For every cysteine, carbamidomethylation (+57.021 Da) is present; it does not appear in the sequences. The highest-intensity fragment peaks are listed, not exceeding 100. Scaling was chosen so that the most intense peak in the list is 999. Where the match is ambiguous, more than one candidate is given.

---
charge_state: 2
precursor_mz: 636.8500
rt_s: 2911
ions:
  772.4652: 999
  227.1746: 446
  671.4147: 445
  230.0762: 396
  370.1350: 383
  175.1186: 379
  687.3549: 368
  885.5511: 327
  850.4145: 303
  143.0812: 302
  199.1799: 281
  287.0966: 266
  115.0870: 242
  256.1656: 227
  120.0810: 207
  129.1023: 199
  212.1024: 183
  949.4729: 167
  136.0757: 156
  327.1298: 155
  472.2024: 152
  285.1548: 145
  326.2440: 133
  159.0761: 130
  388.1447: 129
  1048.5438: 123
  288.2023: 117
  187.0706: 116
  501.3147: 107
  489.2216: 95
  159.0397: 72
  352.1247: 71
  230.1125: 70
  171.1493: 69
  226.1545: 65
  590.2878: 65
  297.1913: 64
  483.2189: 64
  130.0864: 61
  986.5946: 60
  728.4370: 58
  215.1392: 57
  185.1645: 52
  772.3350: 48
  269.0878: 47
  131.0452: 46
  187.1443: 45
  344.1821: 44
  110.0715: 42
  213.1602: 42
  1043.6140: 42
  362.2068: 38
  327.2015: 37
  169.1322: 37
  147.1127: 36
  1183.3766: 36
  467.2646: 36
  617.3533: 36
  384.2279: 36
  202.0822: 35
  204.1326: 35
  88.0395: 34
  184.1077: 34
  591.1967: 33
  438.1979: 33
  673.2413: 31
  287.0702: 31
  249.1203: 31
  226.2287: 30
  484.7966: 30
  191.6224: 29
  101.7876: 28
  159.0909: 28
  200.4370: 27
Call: [Carbamyl]-DAGTITGLNVLR
ID confidence: 99%
Share of listed intensity explained: 49%; Bonds covered: 9 of 11; Protein: Heat shock-related 70 kDa protein 2 (HSPA2, P54652); Observed mass: 1271.685 Da
Labelled peaks: imm D at 88.04, a1 at 131.05, b1 at 159.04, int(GT) at 159.08, y1 at 175.12, int(VL-CO) at 185.16, int(TI-CO) at 187.14, a2 at 202.08, int(AGT-H2O) at 212.10, int(VL) at 213.16, int(TI) at 215.14, b2 at 230.08, int(AGT) at 230.11, b3-H2O at 269.09, int(GLN) at 285.15, b3 at 287.10, y2 at 288.20, int(LNV) at 327.20, b4-H2O at 370.14, b4 at 388.14, b5-H2O at 483.22, y9-H2O^2 at 484.80, y4 at 501.31, y6 at 671.41, y7 at 772.47, y8 at 885.55, y9 at 986.59, y10 at 1043.61

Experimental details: The sample was prepared from Homo sapiens. Sample details: material: lung tissue; clinical group: lung squamous cell carcinoma tumor; method: label-free LC-MS/MS, Q Exactive, basic reversed-phase fractionation; fraction: bRPLC fraction 09. Enzyme used for proteolysis: trypsin. These are HCD spectra.